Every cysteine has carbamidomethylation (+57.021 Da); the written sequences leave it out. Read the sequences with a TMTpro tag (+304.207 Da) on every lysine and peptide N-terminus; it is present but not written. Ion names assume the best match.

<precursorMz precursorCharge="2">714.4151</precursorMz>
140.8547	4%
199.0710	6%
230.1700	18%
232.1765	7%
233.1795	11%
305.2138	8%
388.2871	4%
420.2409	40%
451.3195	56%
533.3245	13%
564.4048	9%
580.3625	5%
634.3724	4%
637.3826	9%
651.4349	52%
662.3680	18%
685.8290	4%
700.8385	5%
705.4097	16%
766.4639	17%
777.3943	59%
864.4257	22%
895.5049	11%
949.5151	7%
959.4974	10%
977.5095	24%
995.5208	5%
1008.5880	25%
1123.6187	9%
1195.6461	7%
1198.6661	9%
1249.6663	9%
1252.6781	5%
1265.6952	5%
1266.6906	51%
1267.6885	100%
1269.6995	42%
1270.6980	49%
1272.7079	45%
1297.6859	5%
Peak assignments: [(305.21, "intact tag"), (420.24, "b1"), (451.32, "y1"), (533.32, "b2"), (564.40, "y2"), (634.37, "a3"), (651.43, "y3"), (662.37, "b3"), (705.41, "precursor-H2O^2"), (766.46, "y4"), (777.39, "b4"), (864.43, "b5"), (895.50, "y5"), (949.52, "a6"), (959.50, "b6-H2O"), (977.51, "b6"), (1008.59, "y6")]
Top candidate: DIEDSIK
Confidence in the match: confident, 99%
PTMs: only the fixed ones
Formula: C50[13C]14H108N10[15N]4O21
Intensity explained: 49%
From protein: Annexin A3 (Anxa3, O35639)
Protein positions: 223-229
Neutral mass: 1426.816 Da
Stretches of unproven order: none

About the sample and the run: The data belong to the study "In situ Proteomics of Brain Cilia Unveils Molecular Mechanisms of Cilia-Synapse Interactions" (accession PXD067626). The sample under study is from Mus musculus. Conditions of this sample: extract: streptavidin-enriched biotinylated proteins; fraction: fraction 1. Digestion protease: trypsin. Fragmentation mode: HCD.